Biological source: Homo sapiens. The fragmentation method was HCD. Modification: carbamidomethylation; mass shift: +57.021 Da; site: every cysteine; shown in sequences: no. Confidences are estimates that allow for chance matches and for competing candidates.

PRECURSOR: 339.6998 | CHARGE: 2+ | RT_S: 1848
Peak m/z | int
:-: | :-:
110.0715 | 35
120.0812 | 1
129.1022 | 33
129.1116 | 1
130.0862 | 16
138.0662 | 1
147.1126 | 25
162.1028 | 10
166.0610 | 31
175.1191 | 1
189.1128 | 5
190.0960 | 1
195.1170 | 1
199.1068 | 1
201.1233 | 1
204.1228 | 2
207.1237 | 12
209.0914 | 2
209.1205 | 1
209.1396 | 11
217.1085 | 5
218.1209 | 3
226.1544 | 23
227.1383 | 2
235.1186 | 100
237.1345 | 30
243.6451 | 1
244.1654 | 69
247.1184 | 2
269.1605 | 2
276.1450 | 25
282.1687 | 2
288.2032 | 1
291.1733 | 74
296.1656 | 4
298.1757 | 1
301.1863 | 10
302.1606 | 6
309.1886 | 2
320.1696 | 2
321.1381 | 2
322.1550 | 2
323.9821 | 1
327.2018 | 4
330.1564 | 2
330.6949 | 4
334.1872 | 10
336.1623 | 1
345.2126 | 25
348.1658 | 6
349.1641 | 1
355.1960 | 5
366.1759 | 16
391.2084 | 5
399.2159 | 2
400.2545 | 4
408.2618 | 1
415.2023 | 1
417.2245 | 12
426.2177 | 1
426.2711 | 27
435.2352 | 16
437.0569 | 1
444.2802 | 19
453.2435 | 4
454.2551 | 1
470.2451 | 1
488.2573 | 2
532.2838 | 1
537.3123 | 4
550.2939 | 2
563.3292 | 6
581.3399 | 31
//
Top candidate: PHVTPK - 95%
Molecular formula: C31H51N9O8 | Bonds covered: 5 of 5 | Residues the ladder does not order: none
Assigned peaks: 147.1126: y1; 244.1654: y2; 345.2126: y3; 444.2802: y4; 581.3399: y5; 291.1733: y5++; 235.1186: b2; 334.1872: b3; 435.2352: b4; 218.1209: b4++; 532.2838: b5; 129.1022: y1-H2O; 130.0862: y1-NH3; 226.1544: y2-H2O; 227.1383: y2-NH3; 327.2018: y3-H2O; 426.2711: y4-H2O; 563.3292: y5-H2O; 282.1687: y5-H2O++; 217.1085: b2-H2O; 417.2245: b4-H2O; 207.1237: a2; 330.6949: parent-H2O++; 199.1068: int TP; 201.1233: int VT; 209.1396: int HV-CO; 237.1345: int HV; 298.1757: int VTP; 110.0715: imm. H